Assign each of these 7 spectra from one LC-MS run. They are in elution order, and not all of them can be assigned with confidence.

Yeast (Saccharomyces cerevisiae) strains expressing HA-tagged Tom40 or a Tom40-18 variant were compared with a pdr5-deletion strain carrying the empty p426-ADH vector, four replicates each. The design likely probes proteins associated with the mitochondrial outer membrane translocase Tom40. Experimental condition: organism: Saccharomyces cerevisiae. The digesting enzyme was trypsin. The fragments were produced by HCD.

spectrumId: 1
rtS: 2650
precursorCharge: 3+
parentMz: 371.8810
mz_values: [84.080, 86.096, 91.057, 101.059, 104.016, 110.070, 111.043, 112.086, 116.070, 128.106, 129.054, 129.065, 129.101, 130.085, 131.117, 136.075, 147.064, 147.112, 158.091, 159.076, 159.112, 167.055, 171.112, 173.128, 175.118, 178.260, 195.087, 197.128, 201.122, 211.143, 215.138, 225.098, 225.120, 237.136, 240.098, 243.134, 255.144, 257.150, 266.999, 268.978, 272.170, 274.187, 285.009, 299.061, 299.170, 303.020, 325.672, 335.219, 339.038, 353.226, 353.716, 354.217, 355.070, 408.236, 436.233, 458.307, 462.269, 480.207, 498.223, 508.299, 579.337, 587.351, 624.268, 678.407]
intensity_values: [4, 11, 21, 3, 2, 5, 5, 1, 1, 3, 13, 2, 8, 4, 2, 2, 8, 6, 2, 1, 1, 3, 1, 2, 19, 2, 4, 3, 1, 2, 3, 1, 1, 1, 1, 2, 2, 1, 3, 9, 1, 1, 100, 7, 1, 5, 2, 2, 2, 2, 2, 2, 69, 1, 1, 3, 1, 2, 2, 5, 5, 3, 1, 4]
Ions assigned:
mz,ion
175.118,y1 +R
274.187,y2 +V
508.299,y4 +PH
579.337,y5 +A
678.407,y6 +V
408.236,y7(2+) +H
299.170,b3 +LQG
436.233,b4 +H
158.091,y1-NH3
225.120,b2-NH3
86.096,imm L/I
110.070,imm H
112.086,imm R-NH3
Potential peptides:
1. LQGHVAPHVR - 0.85
Calculated mass: 1112.6203 Da

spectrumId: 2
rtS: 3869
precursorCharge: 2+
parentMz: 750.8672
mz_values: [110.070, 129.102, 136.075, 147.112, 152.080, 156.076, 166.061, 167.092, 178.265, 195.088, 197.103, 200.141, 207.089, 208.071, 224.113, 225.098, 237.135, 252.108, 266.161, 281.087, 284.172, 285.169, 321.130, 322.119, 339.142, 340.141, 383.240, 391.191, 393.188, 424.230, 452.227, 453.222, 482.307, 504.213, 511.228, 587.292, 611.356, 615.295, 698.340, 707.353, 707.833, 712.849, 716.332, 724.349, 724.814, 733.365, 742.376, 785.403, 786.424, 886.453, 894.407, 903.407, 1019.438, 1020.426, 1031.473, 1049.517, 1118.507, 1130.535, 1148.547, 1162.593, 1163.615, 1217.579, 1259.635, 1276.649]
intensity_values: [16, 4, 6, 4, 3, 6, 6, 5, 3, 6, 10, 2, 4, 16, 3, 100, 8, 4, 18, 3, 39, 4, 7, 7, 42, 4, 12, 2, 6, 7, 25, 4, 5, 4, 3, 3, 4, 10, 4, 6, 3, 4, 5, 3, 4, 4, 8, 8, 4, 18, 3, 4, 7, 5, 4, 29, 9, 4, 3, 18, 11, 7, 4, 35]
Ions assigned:
mz,ion
147.112,y1 +K
284.172,y2 +H
383.240,y3 +V
482.307,y4 +V
611.356,y5 +E
785.403,y6 +C[+71.0371]
886.453,y7 +T
1049.517,y8 +Y
1162.593,y9 +L
1276.649,y10 +N
707.353,y11(2+) +H
225.098,b2 +SH
339.142,b3 +N
452.227,b4 +L
615.295,b5 +Y
716.332,b6 +T
1019.438,b8 +C[+71.0371]E
1118.507,b9 +V
1217.579,b10 +V
129.102,y1-H2O
266.161,y2-H2O
698.340,y11-H2O(2+)
207.089,b2-H2O
321.130,b3-H2O
322.119,b3-NH3
197.103,a2
424.230,a4
587.292,a5
224.113,internal-HN-CO
237.135,internal-VH
252.108,internal-HN
504.213,internal-TC[+71.0371]EV
110.070,imm H
136.075,imm Y
Potential peptides:
1. SHNLYTC[+71.0371]EVVHK - 0.90

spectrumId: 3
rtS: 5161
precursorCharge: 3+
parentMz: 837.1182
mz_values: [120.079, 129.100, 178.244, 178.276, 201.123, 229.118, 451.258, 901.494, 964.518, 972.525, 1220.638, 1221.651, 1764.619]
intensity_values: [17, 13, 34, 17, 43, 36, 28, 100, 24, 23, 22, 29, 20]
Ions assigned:
mz,ion
901.494,y8
451.258,y8(2+)
201.123,b2 +TV
1221.651,b13
Potential peptides:
1. TVGSSNGGLIHVVTREKGPQVC[+71.0371]AK picked at isotope +1 - 0.45

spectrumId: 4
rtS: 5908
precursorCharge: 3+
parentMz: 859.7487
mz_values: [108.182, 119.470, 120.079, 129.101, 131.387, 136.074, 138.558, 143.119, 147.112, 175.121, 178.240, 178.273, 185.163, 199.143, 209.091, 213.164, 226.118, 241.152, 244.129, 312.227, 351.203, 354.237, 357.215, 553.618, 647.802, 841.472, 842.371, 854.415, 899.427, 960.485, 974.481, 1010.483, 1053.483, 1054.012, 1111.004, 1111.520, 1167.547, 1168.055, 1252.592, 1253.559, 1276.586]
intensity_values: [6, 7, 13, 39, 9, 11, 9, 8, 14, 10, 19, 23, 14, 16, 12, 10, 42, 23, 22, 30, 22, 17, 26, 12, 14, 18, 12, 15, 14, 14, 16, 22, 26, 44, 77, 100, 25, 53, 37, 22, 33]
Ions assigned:
mz,ion
147.112,y1 +K
351.203,y3 +GF
1010.483,y16(2+)
1054.012,y17(2+) +S
1111.004,y18(2+) +N
1167.547,y19(2+) +L
244.129,b2 +DK
357.215,b3 +L
841.472,b8
129.101,y1-H2O
226.118,b2-H2O
120.079,imm F
136.074,imm Y
1168.055,y19(2+) M+1
Potential peptides:
1. DKLNSAIVYDRDFQ[Deamidated]YSYFGFK - 0.65
2. DKLN[Deamidated]SAIVYDRDFQYSYFGFK - 0.15
Positional isomers that this scan does not fully resolve.

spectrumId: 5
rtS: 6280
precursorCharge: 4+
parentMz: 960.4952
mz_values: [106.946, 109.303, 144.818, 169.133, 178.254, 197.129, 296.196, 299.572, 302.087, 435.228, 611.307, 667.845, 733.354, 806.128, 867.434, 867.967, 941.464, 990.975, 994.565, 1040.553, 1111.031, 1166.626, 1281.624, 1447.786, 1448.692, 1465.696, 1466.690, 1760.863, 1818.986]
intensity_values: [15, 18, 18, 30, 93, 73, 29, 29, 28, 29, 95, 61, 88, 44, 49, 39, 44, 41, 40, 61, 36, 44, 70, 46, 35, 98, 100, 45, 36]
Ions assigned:
mz,ion
1281.624,y11
1465.696,y13 +PS
733.354,y13(2+)
1760.863,y16 +PVV
611.307,b12(2+)
667.845,b13(2+) +I
1447.786,b14 +L
1448.692,y13-NH3
296.196,internal-VVP
1466.690,y13 M+1
Potential peptides:
1. AHVYTHEAAGLAILSQAM[Oxidation]VVPVVPSN[Deamidated]GDYLTLEDIK - 0.45

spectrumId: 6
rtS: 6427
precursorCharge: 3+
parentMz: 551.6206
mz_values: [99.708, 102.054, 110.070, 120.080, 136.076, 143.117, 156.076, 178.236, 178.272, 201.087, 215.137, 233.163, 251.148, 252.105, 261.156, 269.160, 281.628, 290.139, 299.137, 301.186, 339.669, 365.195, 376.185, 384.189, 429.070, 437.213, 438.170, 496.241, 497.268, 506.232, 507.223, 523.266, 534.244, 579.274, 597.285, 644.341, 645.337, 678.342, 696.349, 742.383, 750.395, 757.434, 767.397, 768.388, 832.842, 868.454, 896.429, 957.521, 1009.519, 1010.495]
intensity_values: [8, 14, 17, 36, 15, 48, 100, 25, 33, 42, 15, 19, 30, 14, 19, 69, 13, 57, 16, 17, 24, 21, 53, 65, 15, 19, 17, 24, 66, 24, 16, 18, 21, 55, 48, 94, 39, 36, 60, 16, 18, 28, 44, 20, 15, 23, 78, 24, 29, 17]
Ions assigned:
mz,ion
156.076,y1 +H
269.160,y2 +I
384.189,y3 +D
497.268,y4 +L
644.341,y5 +F
757.434,y6 +L
957.521,y8 +AE
251.148,b2 +HL
365.195,b3 +N
496.241,b4 +M
597.285,b5 +T
696.349,b6 +V
767.397,b7 +A
896.429,b8 +E
1009.519,b9 +L
868.454,y7-H2O
579.274,b5-H2O
290.139,b5-H2O(2+)
678.342,b6-H2O
339.669,b6-H2O(2+)
201.087,internal-AE
376.185,internal-FLD
110.070,imm H
120.080,imm F
Potential peptides:
1. HLNMTVAELFLDIH - 0.99
Calculated mass: 1651.8392 Da

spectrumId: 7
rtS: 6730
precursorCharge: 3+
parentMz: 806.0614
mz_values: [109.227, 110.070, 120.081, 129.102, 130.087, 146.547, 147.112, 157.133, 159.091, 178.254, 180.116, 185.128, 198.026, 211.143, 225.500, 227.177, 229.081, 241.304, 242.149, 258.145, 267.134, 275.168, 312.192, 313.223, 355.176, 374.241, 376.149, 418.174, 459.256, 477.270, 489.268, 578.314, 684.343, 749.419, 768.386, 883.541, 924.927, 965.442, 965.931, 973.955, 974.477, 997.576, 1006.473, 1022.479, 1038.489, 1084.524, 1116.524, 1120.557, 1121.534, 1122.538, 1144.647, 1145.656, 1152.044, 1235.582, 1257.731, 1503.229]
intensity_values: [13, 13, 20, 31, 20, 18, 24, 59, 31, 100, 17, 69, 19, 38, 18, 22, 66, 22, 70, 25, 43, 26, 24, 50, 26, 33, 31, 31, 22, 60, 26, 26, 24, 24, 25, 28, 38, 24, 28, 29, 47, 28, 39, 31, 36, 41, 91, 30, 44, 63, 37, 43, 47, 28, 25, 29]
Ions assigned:
mz,ion
147.112,y1 +K
275.168,y2 +Q
374.241,y3 +V
489.268,y4 +D
749.419,y6 +LF
973.955,y16(2+)
1038.489,y17(2+) +E
1116.524,y19(2+) +GV
1152.044,y20(2+) +A
185.128,b2 +LA
242.149,b3 +G
129.102,y1-H2O
130.087,y1-NH3
258.145,y2-NH3
965.442,y16-NH3(2+)
1084.524,y19-CH4SO(2+)
157.133,a2
120.081,imm F
Potential peptides:
1. LAGVEVSELIQM[Oxidation]DLDLFDVQK + a potassium ion in place of a proton (+37.956 Da) (site open) - 0.90